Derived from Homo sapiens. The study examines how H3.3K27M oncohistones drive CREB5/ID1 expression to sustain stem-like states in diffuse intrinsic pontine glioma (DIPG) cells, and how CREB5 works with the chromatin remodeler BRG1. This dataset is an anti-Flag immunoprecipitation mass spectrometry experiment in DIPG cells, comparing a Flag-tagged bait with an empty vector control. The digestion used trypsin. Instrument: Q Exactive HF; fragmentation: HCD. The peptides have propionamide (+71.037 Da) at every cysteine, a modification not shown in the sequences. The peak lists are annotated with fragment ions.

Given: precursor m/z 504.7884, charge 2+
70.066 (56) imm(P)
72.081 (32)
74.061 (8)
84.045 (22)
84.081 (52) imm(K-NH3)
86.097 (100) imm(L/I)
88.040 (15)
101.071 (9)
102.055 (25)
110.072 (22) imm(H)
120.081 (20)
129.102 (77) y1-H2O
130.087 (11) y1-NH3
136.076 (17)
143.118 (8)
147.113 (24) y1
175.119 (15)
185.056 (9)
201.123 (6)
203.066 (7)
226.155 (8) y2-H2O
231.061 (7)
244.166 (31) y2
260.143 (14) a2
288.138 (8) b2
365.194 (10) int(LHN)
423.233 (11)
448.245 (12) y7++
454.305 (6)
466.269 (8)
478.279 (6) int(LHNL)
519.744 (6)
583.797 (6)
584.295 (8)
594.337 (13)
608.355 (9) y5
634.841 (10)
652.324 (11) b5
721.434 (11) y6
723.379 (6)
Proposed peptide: LCLHNLPK (high, 99%)
Formula: C45H77N13O11S
Calculated monoisotopic mass: 1007.5586 Da
Explained intensity: 63%
Cleavages seen: 6 of 7
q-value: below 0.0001